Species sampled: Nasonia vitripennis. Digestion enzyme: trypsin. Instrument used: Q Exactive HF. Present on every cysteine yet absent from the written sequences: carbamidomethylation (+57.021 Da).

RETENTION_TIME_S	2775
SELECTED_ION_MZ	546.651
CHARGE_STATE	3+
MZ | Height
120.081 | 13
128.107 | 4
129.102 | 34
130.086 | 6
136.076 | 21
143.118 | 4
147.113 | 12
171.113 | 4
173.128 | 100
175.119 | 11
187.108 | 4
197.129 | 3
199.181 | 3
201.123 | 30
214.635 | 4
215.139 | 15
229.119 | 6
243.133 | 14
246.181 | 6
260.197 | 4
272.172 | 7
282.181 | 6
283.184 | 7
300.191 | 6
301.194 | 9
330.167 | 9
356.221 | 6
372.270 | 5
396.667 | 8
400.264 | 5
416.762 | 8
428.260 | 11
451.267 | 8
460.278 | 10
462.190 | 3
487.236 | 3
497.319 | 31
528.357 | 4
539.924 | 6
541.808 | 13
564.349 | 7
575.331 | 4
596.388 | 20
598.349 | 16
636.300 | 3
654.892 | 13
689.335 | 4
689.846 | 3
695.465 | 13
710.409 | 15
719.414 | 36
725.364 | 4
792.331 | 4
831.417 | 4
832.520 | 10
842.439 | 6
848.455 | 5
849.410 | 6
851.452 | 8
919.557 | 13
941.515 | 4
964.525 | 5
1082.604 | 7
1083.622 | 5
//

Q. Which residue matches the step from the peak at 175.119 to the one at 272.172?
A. A difference of 97.053 is observed; it matches proline (P), residue mass 97.053.

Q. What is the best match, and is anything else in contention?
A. TVELLYSHVVPKPR
Chance of being right: 99%
Other candidates: none

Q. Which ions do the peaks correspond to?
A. immonium Y 136.076; a2 173.128; y1 175.119; internal VP 197.129; b2 201.123; internal EL-CO 215.139; internal VE 229.119; internal EL 243.133; y2 272.172; b3 330.167; internal ELL 356.221; y3 400.264; y7^2+ 416.762; y8-H2O^2+ 451.267; y8^2+ 460.278; y4 497.319; y9^2+ 541.808; y5 596.388; y10^2+ 598.349; y11^2+ 654.892; y12-H2O^2+ 710.409; y12^2+ 719.414; y7 832.520; y8 919.557; y9 1082.604

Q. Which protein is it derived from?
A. Phosphate carrier protein, mitochondrial (A0A7M7GD93), residues 216 to 229.

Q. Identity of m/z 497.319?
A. m/z: 497.319 | Ion: y4 | Description: the last 4 residues (PKPR), charge 1+